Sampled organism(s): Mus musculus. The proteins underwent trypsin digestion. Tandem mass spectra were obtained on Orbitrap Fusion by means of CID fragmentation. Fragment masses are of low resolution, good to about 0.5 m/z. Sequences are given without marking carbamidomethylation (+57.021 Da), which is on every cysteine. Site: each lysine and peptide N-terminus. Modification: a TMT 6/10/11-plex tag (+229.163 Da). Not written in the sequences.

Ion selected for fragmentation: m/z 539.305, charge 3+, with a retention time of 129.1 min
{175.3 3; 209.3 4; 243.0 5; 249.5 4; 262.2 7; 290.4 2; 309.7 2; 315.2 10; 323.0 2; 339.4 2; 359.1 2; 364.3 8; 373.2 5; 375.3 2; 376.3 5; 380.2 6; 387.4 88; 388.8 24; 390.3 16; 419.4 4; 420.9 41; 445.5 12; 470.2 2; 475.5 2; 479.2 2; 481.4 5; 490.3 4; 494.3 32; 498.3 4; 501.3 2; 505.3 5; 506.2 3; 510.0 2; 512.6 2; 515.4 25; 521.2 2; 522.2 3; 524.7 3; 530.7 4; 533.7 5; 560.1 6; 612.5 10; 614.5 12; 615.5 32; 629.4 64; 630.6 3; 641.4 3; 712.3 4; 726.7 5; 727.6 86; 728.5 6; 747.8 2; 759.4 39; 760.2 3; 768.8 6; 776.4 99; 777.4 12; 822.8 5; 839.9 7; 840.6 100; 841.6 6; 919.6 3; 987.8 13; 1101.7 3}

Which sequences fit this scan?
VLGDLIFNQPDR
Confidence in the match: firm

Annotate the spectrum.
y1 = 175.3, y2 = 290.4, y5++ = 315.2, y3 = 387.4, y6++ = 388.8, b6++ = 420.9, y7++ = 445.5, b7++ = 494.3, y4 = 515.4, b4 = 614.5, b9++ = 615.5, y5 = 629.4, b5 = 727.6, b5 isotope = 728.5, y6-NH3 = 759.4, y6-NH3 isotope = 760.2, y6 = 776.4, y6 isotope = 777.4, b6 = 840.6, b6 isotope = 841.6, b7 = 987.8, b8 = 1101.7